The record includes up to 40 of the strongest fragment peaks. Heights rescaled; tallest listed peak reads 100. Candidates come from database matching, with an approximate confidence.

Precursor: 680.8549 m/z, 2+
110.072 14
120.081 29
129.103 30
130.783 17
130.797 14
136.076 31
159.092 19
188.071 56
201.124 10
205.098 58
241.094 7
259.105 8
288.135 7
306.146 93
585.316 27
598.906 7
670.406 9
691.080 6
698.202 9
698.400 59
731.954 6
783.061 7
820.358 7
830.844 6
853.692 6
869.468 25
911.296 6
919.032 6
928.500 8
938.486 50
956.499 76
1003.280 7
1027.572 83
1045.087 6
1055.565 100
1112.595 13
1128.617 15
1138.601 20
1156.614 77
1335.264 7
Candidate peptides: {"REWLIGNSVTW": "near certain"}
PTMs: none
Elemental formula: C63H93N17O17
Precursor mass error: +1.3 ppm
Share of listed intensity explained: 72%
Cleavages seen: 6 of 10
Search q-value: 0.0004
Protein: Hematopoietic prostaglandin D synthase (HPGDS, O60760)
Residues: 138-148
Species: Homo sapiens
Measured neutral mass: 1359.695 Da
Residues the ladder does not order: R1-L4, G6-N7
Fragment annotation:
y1 205.098
y2 306.146
b4 585.316
b5 698.400
b7 869.468
b8 956.499
b9 1055.565
b10 1156.614
y2-H2O 288.135
b8-H2O 938.486
b10-H2O 1138.601
a5 670.406
a8 928.500
a9 1027.572
a10 1128.617
VT internal 201.124
GNS-H2O internal 241.094
GNS internal 259.105
imm. W 159.092

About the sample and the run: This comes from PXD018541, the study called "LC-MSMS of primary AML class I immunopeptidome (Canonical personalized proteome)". The origin of the sample is Homo sapiens. Conditions of this sample: material: xenograft tumor from NSG mouse; clinical group: acute myeloid leukemia; extract: MHC class I peptides. Note that the peptides were measured with no protease digestion. Note that the instrument was Q Exactive HF.